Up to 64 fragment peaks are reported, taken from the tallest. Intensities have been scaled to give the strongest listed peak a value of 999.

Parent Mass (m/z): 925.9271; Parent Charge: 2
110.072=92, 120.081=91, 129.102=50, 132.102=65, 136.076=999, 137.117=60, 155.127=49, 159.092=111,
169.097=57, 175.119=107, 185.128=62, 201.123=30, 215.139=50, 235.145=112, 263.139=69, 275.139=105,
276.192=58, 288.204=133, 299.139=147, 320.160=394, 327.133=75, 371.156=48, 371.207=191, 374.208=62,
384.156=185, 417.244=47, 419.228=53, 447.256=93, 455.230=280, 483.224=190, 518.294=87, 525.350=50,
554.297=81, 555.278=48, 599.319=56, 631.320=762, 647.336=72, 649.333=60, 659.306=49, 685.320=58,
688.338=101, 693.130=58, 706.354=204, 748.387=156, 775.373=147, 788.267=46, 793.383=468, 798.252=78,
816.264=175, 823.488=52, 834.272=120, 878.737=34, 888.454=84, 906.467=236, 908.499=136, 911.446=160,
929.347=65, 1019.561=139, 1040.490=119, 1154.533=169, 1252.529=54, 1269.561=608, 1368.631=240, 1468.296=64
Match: VGYYVN[+0.9840]NEYTETELR
Confidence in the match: 98%
Other possibilities: n/a
Mass error: +1.4 ppm
Neutral mass: 1849.840 Da
Order not shown by the fragments: V1-Y3
Peak labels:
ion	m/z
a2	129.10
immonium Y	136.08
y1	175.12
y2	288.20
b3	320.16
GYY internal	384.16
y3	417.24
a4	455.23
b4	483.22
y4	518.29
y5	647.34
y6	748.39
y7	911.45
y8	1040.49
y9	1154.53
y10-NH3	1252.53
y10	1269.56
y11	1368.63

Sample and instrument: Sample organism: Homo sapiens. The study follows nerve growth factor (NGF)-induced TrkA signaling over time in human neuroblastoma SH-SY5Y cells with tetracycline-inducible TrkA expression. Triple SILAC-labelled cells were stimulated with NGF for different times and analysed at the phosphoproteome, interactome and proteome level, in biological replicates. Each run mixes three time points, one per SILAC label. Sample conditions: strain: SH-SY5Y; material: cells; genotype: tetracycline-inducible TrkA expression, induced; treatment: NGF, unstimulated control (SILAC mix); method: Q Exactive, triple SILAC labelling; extract: whole proteome, fractionated; silac time points: 0, 24, 48 h; fraction: F10. The peptides result from digestion with trypsin. The peptide ions were fragmented by HCD.